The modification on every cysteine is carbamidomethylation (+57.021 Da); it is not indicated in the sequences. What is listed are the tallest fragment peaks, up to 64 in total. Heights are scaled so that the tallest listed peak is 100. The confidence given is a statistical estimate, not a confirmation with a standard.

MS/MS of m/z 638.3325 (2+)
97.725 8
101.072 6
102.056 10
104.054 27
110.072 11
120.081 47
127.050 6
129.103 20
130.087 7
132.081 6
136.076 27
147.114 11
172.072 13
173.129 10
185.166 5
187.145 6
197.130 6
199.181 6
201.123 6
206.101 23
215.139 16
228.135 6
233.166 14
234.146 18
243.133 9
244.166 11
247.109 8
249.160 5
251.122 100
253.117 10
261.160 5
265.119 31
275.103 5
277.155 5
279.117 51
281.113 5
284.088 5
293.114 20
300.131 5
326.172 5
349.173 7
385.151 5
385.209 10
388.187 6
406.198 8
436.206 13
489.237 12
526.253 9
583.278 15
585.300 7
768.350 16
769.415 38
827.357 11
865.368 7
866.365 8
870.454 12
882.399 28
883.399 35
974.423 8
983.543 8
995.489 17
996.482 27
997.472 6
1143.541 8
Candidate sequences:
1. EYLTPIDEAPK	high
Molecular formula: C58H90N12O20
Monoisotopic mass: 1274.6394 Da
Precursor error: +8.6 ppm
Intensity explained: 27%
Bonds covered: 5 of 10
Taxon: Nematostella vectensis
Measured neutral mass: 1274.650 Da
Order taken from the database: E1-Y2, P5-A9
Assignments:
147.114: y1
244.166: y2
769.415: y7
385.209: y7(2+)
870.454: y8
983.543: y9
293.114: b2
406.198: b3
129.103: y1-H2O
130.087: y1-NH3
275.103: b2-H2O
388.187: b3-H2O
489.237: b4-H2O
102.056: a1
265.119: a2
326.172: PID internal
526.253: PIDEA internal
136.076: imm. Y

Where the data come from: Derived from Nematostella vectensis. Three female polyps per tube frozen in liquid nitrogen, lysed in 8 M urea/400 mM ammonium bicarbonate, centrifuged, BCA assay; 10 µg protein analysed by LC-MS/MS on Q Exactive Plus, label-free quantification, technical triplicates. The sample: material: whole polyps (3 females pooled); strain: North Carolina population; treatment: control (20 °C, normal conditions). For digestion, trypsin was used. Acquired with HCD fragmentation.